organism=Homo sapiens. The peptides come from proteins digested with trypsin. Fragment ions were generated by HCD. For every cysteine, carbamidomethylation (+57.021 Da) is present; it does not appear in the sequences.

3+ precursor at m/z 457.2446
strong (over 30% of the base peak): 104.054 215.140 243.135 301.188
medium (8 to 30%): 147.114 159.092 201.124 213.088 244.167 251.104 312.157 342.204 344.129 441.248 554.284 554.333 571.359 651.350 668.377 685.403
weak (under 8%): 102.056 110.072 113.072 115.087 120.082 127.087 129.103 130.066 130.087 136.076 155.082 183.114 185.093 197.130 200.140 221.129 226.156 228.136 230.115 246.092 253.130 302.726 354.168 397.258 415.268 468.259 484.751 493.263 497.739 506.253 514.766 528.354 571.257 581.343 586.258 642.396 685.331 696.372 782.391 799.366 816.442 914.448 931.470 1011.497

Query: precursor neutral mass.
1368.712 Da. Working: subtract the proton mass 1.00728 from the m/z, then multiply by 3.

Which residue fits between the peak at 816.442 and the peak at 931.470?
The observed gap, 115.028, agrees with the residue mass of aspartate (D), 115.027.

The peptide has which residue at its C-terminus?
Lysine, written K.

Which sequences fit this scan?
LEVPDMNIR[Deamidated]GPK [0.99]

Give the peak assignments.
immonium E (102.06); immonium M (104.05); int(GP-CO) (127.09); y1-H2O (129.10); y1-NH3 (130.09); y1 (147.11); int(GP) (155.08); int(PD-CO) (185.09); int(VP) (197.13); int(NI-CO) (200.14); int(PD) (213.09); a2 (215.14); y4-NH3 2+ (221.13); y2-H2O (226.16); int(NI) (228.14); b2 (243.14); y2 (244.17); int(MN) (246.09); y3 (301.19); int(VPD) (312.16); b3 (342.20); int(PDM) (344.13); y4-NH3 (441.25); y9-NH3 2+ (506.25); y9 2+ (514.77); b5 (554.28); y5-NH3 (554.33); int(PDMNI) (571.26); y5 (571.36); y6-NH3 (668.38); b6 (685.33); y6 (685.40); b7 (799.37); y7 (816.44); y8-NH3 (914.45); y8 (931.47); y9-NH3 (1011.50)

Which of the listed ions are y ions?
y1, y2, y3, y5, y6, y7, y8 and y9.

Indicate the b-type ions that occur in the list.
b2, b3, b5, b6 and b7.

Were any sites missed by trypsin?
No missed cleavages.